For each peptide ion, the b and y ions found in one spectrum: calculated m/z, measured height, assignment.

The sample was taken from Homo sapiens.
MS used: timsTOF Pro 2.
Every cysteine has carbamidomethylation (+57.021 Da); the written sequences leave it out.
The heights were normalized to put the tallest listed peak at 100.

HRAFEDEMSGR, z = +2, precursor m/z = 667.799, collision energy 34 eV
• 294.167 — 16 (b_2),
• 365.204 — 25 (b_3),
• 450.213 — 67 (y_4),
• 512.273 — 27 (b_4),
• 579.255 — 87 (y_5),
• 641.315 — 16 (b_5),
• 694.282 — 57 (y_6),
• 756.342 — 100 (b_6),
• 885.385 — 24 (b_7),
• 970.393 — 27 (y_8),
• 1016.425 — 11 (b_8),
• 1041.431 — 11 (y_9),
• 1103.458 — 42 (b_9),
• 1160.479 — 51 (b_10)

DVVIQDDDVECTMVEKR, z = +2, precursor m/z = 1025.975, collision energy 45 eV
• 314.171 — 16 (b_3),
• 427.255 — 100 (b_4),
• 432.257 — 16 (y_3),
• 531.325 — 53 (y_4),
• 670.341 — 15 (b_6),
• 900.395 — 41 (b_8),
• 923.444 — 38 (y_7),
• 999.463 — 37 (b_9),
• 1052.486 — 78 (y_8),
• 1128.505 — 16 (b_10),
• 1266.582 — 34 (y_10),
• 1520.624 — 31 (b_13),
• 1624.694 — 50 (y_13)

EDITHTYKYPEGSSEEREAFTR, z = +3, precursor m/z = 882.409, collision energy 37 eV
• 312.161 — 64 (y_5++),
• 390.212 — 44 (y_6++),
• 454.733 — 20 (y_7++),
• 596.267 — 85 (b_5),
• 634.797 — 47 (y_11++),
• 697.315 — 60 (b_6),
• 747.845 — 38 (y_13++),
• 829.376 — 42 (y_14++),
• 860.378 — 44 (b_7),
• 893.424 — 100 (y_15++),
• 974.955 — 55 (y_16++),
• 1025.479 — 67 (y_17++),
• 1094.009 — 51 (y_18++),
• 1268.587 — 89 (y_11),
• 1377.632 — 51 (b_11)

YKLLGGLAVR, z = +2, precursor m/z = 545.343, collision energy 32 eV
• 292.166 — 31 (b_2),
• 345.224 — 19 (y_3),
• 405.250 — 21 (b_3),
• 458.309 — 14 (y_4),
• 515.330 — 17 (y_5),
• 518.334 — 8 (b_4),
• 572.352 — 67 (y_6),
• 575.355 — 16 (b_5),
• 685.436 — 100 (y_7),
• 798.520 — 42 (y_8),
• 926.615 — 8 (y_9)

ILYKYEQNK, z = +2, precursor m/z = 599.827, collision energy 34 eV
• 227.175 — 64 (b_2),
• 389.214 — 63 (y_3),
• 390.239 — 41 (b_3),
• 518.257 — 100 (y_4),
• 681.320 — 74 (y_5),
• 809.415 — 60 (y_6),
• 810.440 — 15 (b_6),
• 938.498 — 15 (b_7),
• 972.479 — 95 (y_7)

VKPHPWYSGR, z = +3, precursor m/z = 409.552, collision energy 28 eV
• 319.172 — 9 (y_3),
• 383.188 — 24 (y_6++),
• 482.236 — 45 (y_4),
• 668.315 — 91 (y_5),
• 765.368 — 100 (y_6),
• 902.427 — 15 (y_7)

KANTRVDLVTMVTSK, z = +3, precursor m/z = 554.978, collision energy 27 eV
• 335.193 — 36 (y_3),
• 383.212 — 28 (y_7++),
• 393.217 — 59 (b_7++),
• 434.261 — 61 (y_4),
• 449.759 — 66 (b_8++),
• 499.293 — 28 (b_9++),
• 549.817 — 63 (b_10++),
• 565.301 — 26 (y_5),
• 571.331 — 48 (b_5),
• 615.337 — 39 (b_11++),
• 624.853 — 9 (y_11++),
• 664.871 — 69 (b_12++),
• 666.349 — 40 (y_6),
• 715.395 — 100 (b_13++),
• 732.398 — 44 (y_13++),
• 758.911 — 28 (b_14++),
• 767.917 — 76 (y_14++),
• 878.502 — 32 (y_8),
• 898.510 — 43 (b_8),
• 993.529 — 20 (y_9),
• 997.579 — 49 (b_9),
• 1098.627 — 24 (b_10),
• 1248.698 — 21 (y_11)

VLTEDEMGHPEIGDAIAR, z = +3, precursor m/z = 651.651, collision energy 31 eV
• 213.160 — 11 (b_2),
• 246.156 — 8 (y_2),
• 314.207 — 20 (b_3),
• 359.240 — 4 (y_3),
• 430.277 — 45 (y_4),
• 443.250 — 12 (b_4),
• 471.256 — 34 (y_9++),
• 539.786 — 28 (y_10++),
• 545.304 — 7 (y_5),
• 555.250 — 13 (b_10++),
• 558.277 — 7 (b_5),
• 568.296 — 35 (y_11++),
• 602.326 — 30 (y_6),
• 633.817 — 19 (y_12++),
• 687.320 — 4 (b_6),
• 698.338 — 33 (y_13++),
• 715.410 — 12 (y_7),
• 755.851 — 39 (y_14++),
• 820.373 — 24 (y_15++),
• 844.452 — 10 (y_8),
• 870.896 — 100 (y_16++),
• 875.382 — 1 (b_8),
• 927.439 — 30 (y_17++),
• 941.505 — 74 (y_9),
• 1012.440 — 6 (b_9),
• 1078.564 — 7 (y_10),
• 1135.585 — 14 (y_11),
• 1238.536 — 3 (b_11),
• 1266.626 — 6 (y_12),
• 1395.669 — 1 (y_13),
• 1510.695 — 3 (y_14),
• 1523.668 — 1 (b_14)